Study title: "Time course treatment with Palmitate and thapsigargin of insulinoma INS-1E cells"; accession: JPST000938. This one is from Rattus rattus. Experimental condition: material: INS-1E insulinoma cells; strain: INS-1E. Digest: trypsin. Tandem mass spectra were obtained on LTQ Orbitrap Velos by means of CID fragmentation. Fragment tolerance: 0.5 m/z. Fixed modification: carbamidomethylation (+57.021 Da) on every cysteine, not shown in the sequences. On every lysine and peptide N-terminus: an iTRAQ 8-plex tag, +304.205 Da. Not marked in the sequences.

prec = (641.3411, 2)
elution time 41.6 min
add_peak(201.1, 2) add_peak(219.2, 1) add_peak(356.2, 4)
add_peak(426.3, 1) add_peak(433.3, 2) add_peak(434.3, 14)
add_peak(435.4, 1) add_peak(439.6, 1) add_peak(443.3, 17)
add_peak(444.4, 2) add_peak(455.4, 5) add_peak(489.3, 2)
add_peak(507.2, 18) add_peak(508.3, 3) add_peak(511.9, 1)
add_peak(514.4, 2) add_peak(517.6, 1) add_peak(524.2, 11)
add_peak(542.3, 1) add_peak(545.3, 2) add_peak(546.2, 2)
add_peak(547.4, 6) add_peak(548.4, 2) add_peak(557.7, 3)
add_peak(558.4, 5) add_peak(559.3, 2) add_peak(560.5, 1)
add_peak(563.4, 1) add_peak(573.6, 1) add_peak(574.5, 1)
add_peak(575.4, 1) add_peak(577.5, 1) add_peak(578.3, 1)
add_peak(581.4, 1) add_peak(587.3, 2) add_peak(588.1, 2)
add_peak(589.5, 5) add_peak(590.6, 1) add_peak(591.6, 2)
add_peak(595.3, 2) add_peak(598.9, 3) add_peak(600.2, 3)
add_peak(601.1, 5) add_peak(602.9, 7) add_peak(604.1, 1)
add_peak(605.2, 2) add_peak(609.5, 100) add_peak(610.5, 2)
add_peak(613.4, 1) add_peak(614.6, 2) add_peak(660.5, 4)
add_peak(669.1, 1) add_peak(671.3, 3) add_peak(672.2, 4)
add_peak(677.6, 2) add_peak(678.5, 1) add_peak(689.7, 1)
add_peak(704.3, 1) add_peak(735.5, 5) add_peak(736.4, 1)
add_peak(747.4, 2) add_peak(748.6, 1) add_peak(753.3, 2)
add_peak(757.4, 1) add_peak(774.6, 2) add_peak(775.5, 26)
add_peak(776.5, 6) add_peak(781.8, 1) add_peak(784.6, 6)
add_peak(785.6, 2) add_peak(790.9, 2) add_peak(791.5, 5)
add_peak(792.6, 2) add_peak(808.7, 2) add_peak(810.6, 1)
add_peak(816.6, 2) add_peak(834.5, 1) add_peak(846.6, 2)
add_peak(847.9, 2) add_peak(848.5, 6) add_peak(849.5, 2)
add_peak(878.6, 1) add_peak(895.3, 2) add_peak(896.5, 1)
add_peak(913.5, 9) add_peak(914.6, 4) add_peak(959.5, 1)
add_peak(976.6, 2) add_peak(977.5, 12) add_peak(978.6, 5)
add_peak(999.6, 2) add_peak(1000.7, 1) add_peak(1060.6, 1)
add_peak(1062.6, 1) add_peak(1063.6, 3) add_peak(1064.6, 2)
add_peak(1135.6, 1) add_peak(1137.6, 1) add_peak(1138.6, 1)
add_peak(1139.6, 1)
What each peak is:
ion	m/z
y_4	507.2
y_6 +LD	735.5
y_7 +I	848.5
b_1 +E	434.3
b_2 +I	547.4
b_3 +L	660.5
b_4 +D	775.5
b_5 +A	846.6
b_1 iso1	435.4
y_4 iso1	508.3
b_2 iso1	548.4
y_6 iso1	736.4
b_4 iso1	776.5
y_7 iso1	849.5
Matches:
1. EILDAM(+15.99)NR: 0.98
Chemical formula: C46[13C]7H92N15[15N]O18S
Bond coverage: 5 of 7
Measured neutral mass: 1280.668 Da
Order taken from the database: M6-R8